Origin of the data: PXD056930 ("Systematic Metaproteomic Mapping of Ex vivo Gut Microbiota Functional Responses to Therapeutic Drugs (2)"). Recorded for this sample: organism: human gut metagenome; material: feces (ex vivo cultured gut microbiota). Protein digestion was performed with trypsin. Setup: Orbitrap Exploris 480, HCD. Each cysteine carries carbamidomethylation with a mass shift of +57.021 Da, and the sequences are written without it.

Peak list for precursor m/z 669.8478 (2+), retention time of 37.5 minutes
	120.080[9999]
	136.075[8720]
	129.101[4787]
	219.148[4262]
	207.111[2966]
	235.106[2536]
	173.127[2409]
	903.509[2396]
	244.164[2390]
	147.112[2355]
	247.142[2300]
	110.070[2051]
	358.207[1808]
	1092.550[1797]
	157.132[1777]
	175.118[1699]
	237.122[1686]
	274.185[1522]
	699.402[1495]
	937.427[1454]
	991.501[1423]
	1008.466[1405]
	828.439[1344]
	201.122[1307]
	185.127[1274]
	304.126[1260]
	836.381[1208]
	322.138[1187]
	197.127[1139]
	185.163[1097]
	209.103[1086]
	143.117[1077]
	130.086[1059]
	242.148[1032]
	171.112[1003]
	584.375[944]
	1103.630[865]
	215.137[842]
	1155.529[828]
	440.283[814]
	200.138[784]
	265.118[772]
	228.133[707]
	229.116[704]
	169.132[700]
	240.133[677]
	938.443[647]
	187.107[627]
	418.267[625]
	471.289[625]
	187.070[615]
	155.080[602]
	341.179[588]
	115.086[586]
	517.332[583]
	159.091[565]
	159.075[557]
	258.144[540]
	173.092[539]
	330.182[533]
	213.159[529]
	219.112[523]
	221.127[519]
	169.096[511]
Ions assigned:
* 147.11 = y1
* 244.16 = y2
* 358.21 = y3
* 471.29 = y4
* 584.38 = y5
* 699.40 = y6
* 828.44 = y7
* 991.50 = y8
* 1092.55 = y9
* 247.14 = b2
* 129.10 = y1-H2O
* 130.09 = y1-NH3
* 341.18 = y3-NH3
* 330.18 = b3-H2O
* 219.15 = a2
* 200.14 = internal IN-CO
* 201.12 = internal N(deam)L-CO
* 228.13 = internal IN
* 229.12 = internal N(deam)L
* 237.12 = internal TY-CO
* 265.12 = internal TY
* 120.08 = imm. F
* 136.08 = imm. Y
Candidate: VFTYEN(deam)LINPK (99%)
Mass error: -4.2 ppm | Cleavages seen: 9 of 10 | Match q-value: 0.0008 | Measured neutral mass: 1337.681 Da